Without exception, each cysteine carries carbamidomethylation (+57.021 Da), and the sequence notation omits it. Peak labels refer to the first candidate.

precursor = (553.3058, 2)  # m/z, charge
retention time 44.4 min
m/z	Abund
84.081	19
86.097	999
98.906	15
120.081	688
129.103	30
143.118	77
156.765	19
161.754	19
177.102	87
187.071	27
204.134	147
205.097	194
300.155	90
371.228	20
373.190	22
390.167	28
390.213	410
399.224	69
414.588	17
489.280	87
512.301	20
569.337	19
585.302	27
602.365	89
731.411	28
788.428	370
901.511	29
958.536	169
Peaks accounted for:
204.134	y2
390.213	y3
489.280	y4
602.365	y5
731.411	y6
788.428	y7
901.511	y8
958.536	y9
205.097	b2
129.103	y1-H2O
373.190	y3-NH3
177.102	a2
187.071	int. GE
300.155	int. IGE
399.224	int. GELV
84.081	K-NH3 immonium
86.097	L/I immonium
120.081	F immonium
Peptide call: FGIGELVWGK 0.99
Modifications: none | Matched intensity: 93% | Bonds covered: 8 of 9 | Protein's organism: Homo sapiens | Residues whose order the peaks leave open: G9-K10

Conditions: Derived from Homo sapiens. Experimental condition: run type: fraction series; strain: Hep3B; material: cells; health: hepatocellular carcinoma; method: Q Exactive, data-dependent LC-MS/MS; fraction: fraction 17. The experiment used HCD for fragmentation.